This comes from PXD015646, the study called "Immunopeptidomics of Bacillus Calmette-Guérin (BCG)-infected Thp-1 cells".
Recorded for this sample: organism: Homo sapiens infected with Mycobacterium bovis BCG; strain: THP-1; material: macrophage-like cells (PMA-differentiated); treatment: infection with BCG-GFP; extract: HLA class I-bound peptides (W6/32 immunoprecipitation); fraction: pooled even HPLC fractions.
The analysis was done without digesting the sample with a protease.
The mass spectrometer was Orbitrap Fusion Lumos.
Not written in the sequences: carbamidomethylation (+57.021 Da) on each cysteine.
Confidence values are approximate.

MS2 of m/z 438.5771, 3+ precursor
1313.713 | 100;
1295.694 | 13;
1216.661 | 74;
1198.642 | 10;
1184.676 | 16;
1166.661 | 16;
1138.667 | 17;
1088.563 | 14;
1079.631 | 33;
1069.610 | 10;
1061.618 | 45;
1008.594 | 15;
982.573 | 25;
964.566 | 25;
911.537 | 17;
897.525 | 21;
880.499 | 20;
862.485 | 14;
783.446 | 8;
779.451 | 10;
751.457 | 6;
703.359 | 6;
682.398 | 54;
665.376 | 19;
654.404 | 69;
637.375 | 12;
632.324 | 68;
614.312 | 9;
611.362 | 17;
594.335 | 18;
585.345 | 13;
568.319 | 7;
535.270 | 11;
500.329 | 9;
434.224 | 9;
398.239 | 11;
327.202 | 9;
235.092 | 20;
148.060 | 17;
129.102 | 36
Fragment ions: y1 = 148.060 | y2 = 235.092 | y4 = 434.224 | y5 = 535.270 | y6 = 632.324 | y7 = 703.359 | y10 = 1088.563 | y11 = 1216.661 | b5 = 611.362 | b6 = 682.398 | b7 = 779.451 | b8 = 880.499 | b9 = 1008.594 | b10 = 1079.631 | b11 = 1166.661 | y6-H2O = 614.312 | y11-H2O = 1198.642 | b5-NH3 = 594.335 | b6-NH3 = 665.376 | b8-H2O = 862.485 | b10-H2O = 1061.618 | a6 = 654.404 | a7 = 751.457 | a11 = 1138.667 | prec = 1313.713 | PTK internal = 327.202 | APTK internal = 398.239
Putative peptide: PKRTQAPTKASE
Chance of being right: 0.99
Competing matches: none
Modifications: none | Chemical formula: C55H96N18O19 | Precursor error: -0.3 ppm | Explained intensity: 77% | Bonds covered: 9 of 11 | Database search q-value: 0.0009 | Protein: Large ribosomal subunit protein eL29 (RPL29, P47914) | Location: 148-159 | Order not fixed by the main ion series: R3-Q5